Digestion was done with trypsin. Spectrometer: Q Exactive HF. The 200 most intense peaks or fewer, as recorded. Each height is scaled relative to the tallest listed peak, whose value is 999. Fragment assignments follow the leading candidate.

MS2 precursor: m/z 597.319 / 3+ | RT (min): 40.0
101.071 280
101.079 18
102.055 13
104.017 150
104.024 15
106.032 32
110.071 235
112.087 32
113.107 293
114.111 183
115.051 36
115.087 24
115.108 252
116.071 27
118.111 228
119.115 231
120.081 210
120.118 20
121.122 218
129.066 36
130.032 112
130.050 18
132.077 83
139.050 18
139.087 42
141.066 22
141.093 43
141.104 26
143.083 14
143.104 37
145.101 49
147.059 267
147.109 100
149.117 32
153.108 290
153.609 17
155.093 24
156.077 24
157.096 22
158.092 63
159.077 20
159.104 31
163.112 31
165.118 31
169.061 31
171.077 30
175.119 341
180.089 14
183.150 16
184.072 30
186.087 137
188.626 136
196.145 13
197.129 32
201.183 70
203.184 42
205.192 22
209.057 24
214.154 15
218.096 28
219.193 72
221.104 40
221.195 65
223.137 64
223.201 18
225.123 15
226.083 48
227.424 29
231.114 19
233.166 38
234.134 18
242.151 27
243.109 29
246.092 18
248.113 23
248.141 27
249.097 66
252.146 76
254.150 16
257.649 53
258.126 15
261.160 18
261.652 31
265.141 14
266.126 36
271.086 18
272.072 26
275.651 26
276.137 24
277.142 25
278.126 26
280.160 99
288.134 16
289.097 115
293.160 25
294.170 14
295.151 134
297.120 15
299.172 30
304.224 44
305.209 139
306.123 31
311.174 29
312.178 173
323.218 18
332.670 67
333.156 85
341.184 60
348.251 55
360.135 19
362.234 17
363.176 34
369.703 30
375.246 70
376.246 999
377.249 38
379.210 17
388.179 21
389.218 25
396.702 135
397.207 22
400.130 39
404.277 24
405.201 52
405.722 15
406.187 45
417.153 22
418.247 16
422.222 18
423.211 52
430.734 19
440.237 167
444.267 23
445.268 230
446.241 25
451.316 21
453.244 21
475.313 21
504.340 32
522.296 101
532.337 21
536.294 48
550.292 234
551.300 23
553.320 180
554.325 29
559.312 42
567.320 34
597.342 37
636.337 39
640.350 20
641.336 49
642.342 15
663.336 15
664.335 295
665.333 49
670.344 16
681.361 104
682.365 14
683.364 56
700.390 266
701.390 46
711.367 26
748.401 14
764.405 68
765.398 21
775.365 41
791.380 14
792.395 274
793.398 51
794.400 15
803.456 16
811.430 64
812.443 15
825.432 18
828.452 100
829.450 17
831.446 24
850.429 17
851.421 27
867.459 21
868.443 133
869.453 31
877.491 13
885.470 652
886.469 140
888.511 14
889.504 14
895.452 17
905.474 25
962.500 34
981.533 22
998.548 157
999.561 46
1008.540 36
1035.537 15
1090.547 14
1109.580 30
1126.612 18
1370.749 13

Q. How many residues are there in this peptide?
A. Number of residues: 12.

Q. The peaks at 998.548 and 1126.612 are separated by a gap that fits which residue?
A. Peak-to-peak difference 128.064; matches glutamine (Q), residue mass 128.059.

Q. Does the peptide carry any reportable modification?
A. Yes, the peptide is modified: an iTRAQ 8-plex tag on the N-terminus and propionamide on C2.

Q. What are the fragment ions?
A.
| m/z | ion |
|---|---|
| 175.119 | y1 +R |
| 312.178 | y2 +H |
| 440.237 | y3 +Q |
| 553.320 | y4 +L |
| 700.390 | y5 +F |
| 828.452 | y6 +Q |
| 885.470 | y7 +G |
| 998.548 | y8 +L |
| 1126.612 | y9 +Q |
| 376.246 | b1 +[+304.2054]-A |
| 550.292 | b2 +C[+71.0371] |
| 664.335 | b3 +N |
| 792.395 | b4 +Q |
| 905.474 | b5 +L |
| 962.500 | b6 +G |
| 1090.547 | b7 +Q |
| 158.092 | y1-NH3 |
| 294.170 | y2-H2O |
| 295.151 | y2-NH3 |
| 422.222 | y3-H2O |
| 423.211 | y3-NH3 |
| 536.294 | y4-NH3 |
| 683.364 | y5-NH3 |
| 811.430 | y6-NH3 |
| 868.443 | y7-NH3 |
| 981.533 | y8-NH3 |
| 1109.580 | y9-NH3 |
| 775.365 | b4-NH3 |
| 348.251 | a1 |
| 522.296 | a2 |
| 636.337 | a3 |
| 764.405 | a4 |
| 877.491 | a5 |
| 186.087 | int GQ |
| 214.154 | int QL-CO |
| 233.166 | int FL-CO |
| 242.151 | int QL |
| 243.109 | int NQ |
| 261.160 | int FL |
| 266.126 | int QH |
| 289.097 | int C[+71.0371]N |
| 299.172 | int QLG |
| 333.156 | int GQF |
| 379.210 | int LQH |
| 389.218 | int QFL |
| 417.153 | int C[+71.0371]NQ |
| 446.241 | int LGQF |
| 101.071 | immonium Q |
| 110.071 | immonium H |
| 112.087 | immonium R-NH3 |
| 113.107 | reporter ion |
| 114.111 | reporter ion |
| 115.108 | reporter ion |
| 118.111 | reporter ion |
| 119.115 | reporter ion |
| 120.118 | reporter ion |
| 121.122 | reporter ion |
| 377.249 | b1 13C |
| 551.300 | b2 13C |
| 554.325 | y4 13C |
| 665.333 | b3 13C |
| 701.390 | y5 13C |
| 793.398 | b4 13C |
| 794.400 | b4 13C2 |
| 829.450 | y6 13C |
| 869.453 | y7-NH3 13C |
| 886.469 | y7 13C |

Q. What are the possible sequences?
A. [+304.2054]-AC[+71.0371]NQLGQFLQHR 90%

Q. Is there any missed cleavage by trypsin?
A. No missed sites.

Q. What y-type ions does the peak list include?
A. y1, y2, y3, y4, y5, y6, y7, y8 and y9.

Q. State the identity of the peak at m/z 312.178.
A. The signal at m/z 312.178 is annotated y2: the last 2 residues (HR), charge 1+.

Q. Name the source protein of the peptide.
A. Clathrin adaptor alpha/beta/gamma-adaptin appendage Ig-like subdomain domain-containing protein (A0A8C2S8R7), residues 456 to 467; number of other genes with the same peptide: 15.